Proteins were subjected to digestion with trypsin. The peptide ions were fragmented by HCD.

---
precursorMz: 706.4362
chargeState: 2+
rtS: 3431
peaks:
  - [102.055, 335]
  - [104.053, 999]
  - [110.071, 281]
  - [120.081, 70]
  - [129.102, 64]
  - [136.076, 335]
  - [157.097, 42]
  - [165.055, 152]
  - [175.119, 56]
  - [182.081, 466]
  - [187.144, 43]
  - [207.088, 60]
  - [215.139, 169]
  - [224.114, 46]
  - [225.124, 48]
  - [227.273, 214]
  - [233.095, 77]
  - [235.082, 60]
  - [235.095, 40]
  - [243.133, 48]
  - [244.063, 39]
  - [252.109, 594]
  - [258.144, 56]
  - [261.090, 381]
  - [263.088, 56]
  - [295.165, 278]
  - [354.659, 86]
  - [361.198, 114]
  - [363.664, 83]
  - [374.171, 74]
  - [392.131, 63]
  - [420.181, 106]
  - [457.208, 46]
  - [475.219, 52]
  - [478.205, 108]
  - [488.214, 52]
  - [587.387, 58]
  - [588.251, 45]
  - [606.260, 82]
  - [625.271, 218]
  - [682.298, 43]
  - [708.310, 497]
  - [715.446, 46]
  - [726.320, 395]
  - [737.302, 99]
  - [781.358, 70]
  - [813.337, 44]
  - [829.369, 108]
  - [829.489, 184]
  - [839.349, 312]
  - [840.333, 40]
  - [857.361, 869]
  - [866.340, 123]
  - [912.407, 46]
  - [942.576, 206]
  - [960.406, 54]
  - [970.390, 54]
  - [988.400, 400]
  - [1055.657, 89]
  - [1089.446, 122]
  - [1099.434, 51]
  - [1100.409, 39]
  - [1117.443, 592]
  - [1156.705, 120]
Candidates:
* VGVTLLNQSVLLR (confidence 90%)
Modifications: none | Molecular formula: C63H114N18O18 | Calculated mass: 1410.8558 Da | Precursor mass error: +1.4 ppm | Explained intensity: 8% | Bonds covered: 8 of 12 | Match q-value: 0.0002 | Measured neutral mass: 1410.858 Da
Labelled peaks: 129.102: a2, 157.097: b2, 175.119: y1, 587.387: y5, 715.446: y6, 829.489: y7, 942.576: y8, 1055.657: y9, 1156.705: y10